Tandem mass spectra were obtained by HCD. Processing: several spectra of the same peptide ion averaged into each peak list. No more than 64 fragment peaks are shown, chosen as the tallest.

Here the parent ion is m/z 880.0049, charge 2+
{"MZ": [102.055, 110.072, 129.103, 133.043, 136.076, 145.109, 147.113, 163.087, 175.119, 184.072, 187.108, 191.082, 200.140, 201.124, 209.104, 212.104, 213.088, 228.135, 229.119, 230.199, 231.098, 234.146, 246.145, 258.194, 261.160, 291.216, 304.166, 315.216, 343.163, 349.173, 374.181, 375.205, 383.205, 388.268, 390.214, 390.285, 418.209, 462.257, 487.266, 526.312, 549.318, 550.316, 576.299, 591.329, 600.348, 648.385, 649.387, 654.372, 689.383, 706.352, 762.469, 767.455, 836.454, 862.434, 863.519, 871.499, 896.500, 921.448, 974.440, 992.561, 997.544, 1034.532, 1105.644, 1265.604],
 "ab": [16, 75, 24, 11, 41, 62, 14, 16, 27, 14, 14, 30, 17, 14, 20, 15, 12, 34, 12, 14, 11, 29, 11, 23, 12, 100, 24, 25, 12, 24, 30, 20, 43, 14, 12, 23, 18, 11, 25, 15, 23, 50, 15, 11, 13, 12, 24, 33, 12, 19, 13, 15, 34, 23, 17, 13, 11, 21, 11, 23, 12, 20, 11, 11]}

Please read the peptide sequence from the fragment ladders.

The precursor ion (m/z 880.0049, charge 2+) has a neutral mass of 1757.995 Da.

y ladder, read from the C-terminal end, beginning with water plus a proton (19.018):
y1 291.216: +272.198 = K(+144.10)
y2 390.285: +99.069 = V
y? 550.316: +160.031 = possibly C + G
y? 649.387: +99.071 = V
y? 762.469: +113.082 = L/I
y? 863.519: +101.050 = T
y? 992.561: +129.042 = E
y? 1105.644: +113.083 = L/I
From the final y ion to the whole peptide (MH+): 653.36 = an unread stretch

With a proton (1.007) as the starting point, the b ladder from the N-terminus reads:
b1 258.194: +257.187 = L/I with the terminal +144.10
b2 315.216: +57.022 = G
b4 526.312: +211.096 = possibly N + P
b5 654.372: +128.060 = Q
b6 767.455: +113.083 = L/I
b7 896.500: +129.045 = E
b8 997.544: +101.044 = T

So far the sequence reads [iTRAQ4plex]-LG<gap 211.096>QLETLV<gap 160.031>VK[iTRAQ4plex], with masses in place of the unread parts. I and L are not distinguished.

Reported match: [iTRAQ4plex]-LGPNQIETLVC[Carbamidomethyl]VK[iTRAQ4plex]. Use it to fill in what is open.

Gap 211.096 -> PN (211.096)
Gap 160.031 -> C[Carbamidomethyl] (160.031)
Its calculated mass is 1757.995 Da, and the precursor gives 1757.995.

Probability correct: 0.99
Annotated peaks: 291.216 y1; 390.285 y2; 550.316 y3; 649.387 y4; 762.469 y5; 863.519 y6; 992.561 y7; 1105.644 y8; 258.194 b1; 315.216 b2; 526.312 b4; 654.372 b5; 767.455 b6; 896.500 b7; 997.544 b8; 230.199 a1; 871.499 precursor-17^2; 102.055 E immonium; 133.043 C(cam) immonium; 145.109 whole tag